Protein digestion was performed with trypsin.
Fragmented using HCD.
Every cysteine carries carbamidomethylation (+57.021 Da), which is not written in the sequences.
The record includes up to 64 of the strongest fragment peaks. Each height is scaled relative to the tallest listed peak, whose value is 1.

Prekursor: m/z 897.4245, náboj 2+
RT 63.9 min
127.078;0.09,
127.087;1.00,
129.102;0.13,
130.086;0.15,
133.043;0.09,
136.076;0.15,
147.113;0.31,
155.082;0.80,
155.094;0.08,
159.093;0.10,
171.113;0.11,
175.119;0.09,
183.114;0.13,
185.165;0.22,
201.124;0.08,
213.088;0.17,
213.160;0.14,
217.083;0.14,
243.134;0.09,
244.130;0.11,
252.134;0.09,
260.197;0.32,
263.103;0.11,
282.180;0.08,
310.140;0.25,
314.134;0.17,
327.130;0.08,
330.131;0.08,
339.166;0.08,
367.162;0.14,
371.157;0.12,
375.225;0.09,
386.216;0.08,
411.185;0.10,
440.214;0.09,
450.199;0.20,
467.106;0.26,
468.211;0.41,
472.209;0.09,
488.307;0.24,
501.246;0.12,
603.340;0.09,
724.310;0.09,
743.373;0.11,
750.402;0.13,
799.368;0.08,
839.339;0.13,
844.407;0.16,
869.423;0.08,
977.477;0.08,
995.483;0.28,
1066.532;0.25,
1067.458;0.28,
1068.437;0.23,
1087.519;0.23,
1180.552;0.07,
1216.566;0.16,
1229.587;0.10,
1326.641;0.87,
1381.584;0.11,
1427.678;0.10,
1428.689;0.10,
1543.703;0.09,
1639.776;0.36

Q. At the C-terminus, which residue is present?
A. Lysine, written K.

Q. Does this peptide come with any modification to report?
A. No, none to report.

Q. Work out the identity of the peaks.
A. a2 (127.087), y12 (1326.641), b2 (155.082), b5 (468.211), y15 (1639.776), y2 (260.197), y1 (147.113), y9 (995.483), internal PPD (310.140), y10 (1066.532), y4 (488.307), b5-H2O (450.199), internal PDT (314.134), internal PD (213.088), imm(Y) (136.076), y1-NH3 (130.086), internal DT (217.083), b4 (367.162), y6 (750.402), y1-H2O (129.102), internal FD (263.103), y13 13C (1428.689), internal PPDT (411.185), y13 (1427.678), y11 (1229.587), y5 (603.340), b3 (252.134), a5 (440.214), y3 (375.225), y9-H2O (977.477), b8 (799.368), a4 (339.166)

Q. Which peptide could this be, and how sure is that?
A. {"GPPDTPYAGGMFDLDIK": 0.99}

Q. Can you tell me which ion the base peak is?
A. It is a2 at m/z 127.087: the first 2 residues (GP), charge 1+, minus CO.

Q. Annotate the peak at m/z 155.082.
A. That's b2 at m/z 155.082, in other words the first 2 residues (GP), charge 1+.

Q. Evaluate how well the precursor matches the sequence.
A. The calculated m/z comes out at 897.4244, for an error of +0.1 ppm.